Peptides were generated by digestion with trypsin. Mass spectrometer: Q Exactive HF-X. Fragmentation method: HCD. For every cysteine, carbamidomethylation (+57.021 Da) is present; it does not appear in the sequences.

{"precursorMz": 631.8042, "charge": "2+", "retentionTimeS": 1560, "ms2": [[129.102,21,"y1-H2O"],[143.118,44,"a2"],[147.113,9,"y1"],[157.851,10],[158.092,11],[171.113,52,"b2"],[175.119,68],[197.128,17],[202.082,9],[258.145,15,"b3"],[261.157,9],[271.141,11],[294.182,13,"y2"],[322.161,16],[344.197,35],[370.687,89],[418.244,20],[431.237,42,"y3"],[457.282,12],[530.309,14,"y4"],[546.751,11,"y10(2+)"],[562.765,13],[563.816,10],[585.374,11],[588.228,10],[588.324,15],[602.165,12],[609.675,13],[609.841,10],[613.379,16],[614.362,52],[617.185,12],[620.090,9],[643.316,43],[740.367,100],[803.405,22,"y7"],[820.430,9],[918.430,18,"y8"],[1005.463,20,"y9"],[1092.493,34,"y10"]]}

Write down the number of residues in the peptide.
A total of 12 residues.

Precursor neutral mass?
1261.594 Da, where the mass equals 2 times (m/z − 1.00728).

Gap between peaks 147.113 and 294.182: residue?
Gap: 147.069 | Match: phenylalanine (F) | Residue mass: 147.068

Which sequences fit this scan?
VASSDGTDVHFK
Assignment confidence: firm
Other possibilities: n/a

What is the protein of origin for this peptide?
Ubiquitin-like proteins (A0A0F7SFC6), residues 24 to 35.

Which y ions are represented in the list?
y1, y2, y3, y4, y7, y8, y9 and y10.